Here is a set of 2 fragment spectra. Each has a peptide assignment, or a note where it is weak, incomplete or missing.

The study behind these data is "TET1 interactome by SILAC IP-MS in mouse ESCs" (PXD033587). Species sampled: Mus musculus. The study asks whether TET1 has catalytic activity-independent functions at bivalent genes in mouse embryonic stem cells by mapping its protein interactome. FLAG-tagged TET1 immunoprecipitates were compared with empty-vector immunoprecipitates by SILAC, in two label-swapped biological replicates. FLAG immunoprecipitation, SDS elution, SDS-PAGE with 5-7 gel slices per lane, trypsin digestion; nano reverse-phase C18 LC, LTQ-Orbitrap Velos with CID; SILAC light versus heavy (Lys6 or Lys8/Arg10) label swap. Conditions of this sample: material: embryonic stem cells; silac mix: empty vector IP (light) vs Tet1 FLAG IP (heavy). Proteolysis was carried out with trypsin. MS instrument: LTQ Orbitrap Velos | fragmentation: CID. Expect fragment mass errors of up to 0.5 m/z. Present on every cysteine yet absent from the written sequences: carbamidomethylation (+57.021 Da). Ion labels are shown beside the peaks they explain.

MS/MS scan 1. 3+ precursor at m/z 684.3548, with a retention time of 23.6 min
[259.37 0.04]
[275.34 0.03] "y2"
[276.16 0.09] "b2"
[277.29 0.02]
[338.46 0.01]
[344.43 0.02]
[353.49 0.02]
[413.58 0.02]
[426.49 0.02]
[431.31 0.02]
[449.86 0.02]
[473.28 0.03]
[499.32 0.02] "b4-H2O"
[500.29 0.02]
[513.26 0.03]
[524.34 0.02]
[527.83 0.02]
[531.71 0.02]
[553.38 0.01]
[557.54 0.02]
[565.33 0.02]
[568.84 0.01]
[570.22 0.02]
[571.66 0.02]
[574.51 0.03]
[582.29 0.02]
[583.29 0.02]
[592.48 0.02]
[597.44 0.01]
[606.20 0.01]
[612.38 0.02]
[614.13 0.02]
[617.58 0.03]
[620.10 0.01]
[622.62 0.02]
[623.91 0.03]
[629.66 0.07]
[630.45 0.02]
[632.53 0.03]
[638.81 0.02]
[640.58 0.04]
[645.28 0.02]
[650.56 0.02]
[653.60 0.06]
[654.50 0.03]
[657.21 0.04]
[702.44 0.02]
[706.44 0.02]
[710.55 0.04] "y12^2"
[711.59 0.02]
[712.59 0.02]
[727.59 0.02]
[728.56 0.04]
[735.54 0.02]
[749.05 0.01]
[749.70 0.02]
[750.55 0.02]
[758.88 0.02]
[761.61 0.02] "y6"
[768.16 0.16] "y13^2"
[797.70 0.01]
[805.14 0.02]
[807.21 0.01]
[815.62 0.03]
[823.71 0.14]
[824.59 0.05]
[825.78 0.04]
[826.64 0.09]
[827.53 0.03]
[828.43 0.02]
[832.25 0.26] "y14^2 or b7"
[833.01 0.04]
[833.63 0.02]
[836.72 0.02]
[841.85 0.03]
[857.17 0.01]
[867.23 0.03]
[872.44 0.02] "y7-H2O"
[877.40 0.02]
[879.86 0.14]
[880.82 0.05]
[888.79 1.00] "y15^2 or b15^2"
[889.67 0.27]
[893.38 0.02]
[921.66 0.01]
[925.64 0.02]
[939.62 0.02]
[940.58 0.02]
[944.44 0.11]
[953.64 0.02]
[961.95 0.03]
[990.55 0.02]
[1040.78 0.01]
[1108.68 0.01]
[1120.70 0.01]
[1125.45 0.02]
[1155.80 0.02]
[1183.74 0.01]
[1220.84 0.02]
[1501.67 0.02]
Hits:
- FQIQDISVETEDNKEKK (strong)
Chemical formula: C88H143N23O33
Theoretical neutral mass: 2050.0219 Da
Explained intensity: 38%
Order not shown by the fragments: F1-Q2, I3-Q4, I6-E11, D12-E15

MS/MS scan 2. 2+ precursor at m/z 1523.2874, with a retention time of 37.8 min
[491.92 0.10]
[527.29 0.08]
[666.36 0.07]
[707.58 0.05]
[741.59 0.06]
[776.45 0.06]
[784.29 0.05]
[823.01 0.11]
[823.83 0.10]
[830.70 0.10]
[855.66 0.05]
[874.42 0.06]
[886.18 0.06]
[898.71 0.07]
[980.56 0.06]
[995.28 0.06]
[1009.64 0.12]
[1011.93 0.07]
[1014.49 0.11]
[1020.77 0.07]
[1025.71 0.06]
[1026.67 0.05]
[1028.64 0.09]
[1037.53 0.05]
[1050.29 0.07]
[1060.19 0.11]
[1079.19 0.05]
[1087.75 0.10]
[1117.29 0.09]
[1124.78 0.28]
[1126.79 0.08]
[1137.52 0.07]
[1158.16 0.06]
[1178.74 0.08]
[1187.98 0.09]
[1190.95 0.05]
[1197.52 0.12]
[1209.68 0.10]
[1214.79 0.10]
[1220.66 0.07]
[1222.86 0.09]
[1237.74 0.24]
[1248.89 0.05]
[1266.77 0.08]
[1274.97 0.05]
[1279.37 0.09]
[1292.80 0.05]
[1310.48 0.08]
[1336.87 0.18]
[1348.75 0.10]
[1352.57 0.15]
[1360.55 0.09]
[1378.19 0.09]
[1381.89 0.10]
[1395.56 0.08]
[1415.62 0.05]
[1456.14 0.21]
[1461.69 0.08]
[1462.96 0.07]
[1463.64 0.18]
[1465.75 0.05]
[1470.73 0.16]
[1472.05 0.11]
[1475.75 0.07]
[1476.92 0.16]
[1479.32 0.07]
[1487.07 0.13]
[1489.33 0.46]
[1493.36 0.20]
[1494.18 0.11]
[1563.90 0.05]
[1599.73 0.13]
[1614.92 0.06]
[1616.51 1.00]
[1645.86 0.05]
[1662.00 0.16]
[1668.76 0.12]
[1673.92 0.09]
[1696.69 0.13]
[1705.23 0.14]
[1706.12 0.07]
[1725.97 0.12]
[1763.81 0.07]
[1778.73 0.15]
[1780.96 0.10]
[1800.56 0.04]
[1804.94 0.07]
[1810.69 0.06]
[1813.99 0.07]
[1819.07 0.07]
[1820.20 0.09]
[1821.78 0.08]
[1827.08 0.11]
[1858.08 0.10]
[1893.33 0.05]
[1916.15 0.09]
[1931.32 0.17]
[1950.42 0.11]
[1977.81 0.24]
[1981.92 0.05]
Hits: unknown